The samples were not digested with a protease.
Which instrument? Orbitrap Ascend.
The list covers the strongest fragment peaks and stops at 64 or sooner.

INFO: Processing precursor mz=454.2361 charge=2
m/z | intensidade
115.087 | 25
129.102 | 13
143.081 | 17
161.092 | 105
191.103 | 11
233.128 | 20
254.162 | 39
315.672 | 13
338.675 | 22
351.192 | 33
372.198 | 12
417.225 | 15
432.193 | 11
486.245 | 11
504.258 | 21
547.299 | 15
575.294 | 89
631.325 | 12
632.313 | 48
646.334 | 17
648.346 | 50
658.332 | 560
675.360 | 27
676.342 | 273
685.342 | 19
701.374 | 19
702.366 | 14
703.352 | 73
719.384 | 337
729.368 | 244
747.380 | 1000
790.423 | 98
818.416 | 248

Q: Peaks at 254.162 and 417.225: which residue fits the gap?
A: The separation is 163.063, consistent with tyrosine (Y) at residue mass 163.063.

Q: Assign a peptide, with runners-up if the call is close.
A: RPYSATAAA
ID confidence: 99%

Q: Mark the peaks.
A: 143.08 [y2-H2O], 161.09 [y2], 254.16 [b2], 338.68 [b6^2], 417.23 [b3], 486.25 [b4-H2O], 504.26 [b4], 547.30 [a5], 575.29 [b5], 648.35 [a6], 658.33 [b6-H2O], 676.34 [b6], 719.38 [a7], 729.37 [b7-H2O], 747.38 [b7], 790.42 [a8], 818.42 [b8]

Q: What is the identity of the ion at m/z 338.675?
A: The peak at m/z 338.675 belongs to b6^2, i.e. the first 6 residues (RPYSAT), charge 2+.

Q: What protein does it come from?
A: DNA repair protein complementing XP-A cells (XPA, P23025), residues 46 to 54.

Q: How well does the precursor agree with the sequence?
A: The theoretical value, m/z 454.2352, yields a relative error of +1.9 ppm.

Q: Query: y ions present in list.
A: y2.